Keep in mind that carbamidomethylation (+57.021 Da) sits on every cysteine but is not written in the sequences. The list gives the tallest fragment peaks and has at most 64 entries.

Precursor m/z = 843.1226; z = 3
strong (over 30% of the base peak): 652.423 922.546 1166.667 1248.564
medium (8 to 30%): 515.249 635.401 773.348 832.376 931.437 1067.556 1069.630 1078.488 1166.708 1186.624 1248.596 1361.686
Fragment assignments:
m/z 652.423: y_6
m/z 922.546: y_9 +AQA
m/z 1069.630: y_10 +F
m/z 1166.667: y_11 +P
m/z 832.376: b_7
m/z 931.437: b_8 +V
m/z 1078.488: b_9 +F
m/z 1248.596: b_11 +LG
m/z 1361.686: b_12 +I
Ranking:
  DTDRMVNVFLGIPFAQAPLGPLR 90%
Modifications: none
Formula: C115H183N31O31S
Mass error: +1.7 ppm
Explained intensity: 71%
Bonds covered: 8 of 22
Precursor neutral mass: 2526.346 Da
Order not shown by the fragments: D1-N7, L10-G11, A15-A17, P18-R23

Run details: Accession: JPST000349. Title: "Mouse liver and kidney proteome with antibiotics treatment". The sample is from Mus musculus. The sample: material: liver. The proteins underwent trypsin digestion. Acquired on TripleTOF 5600.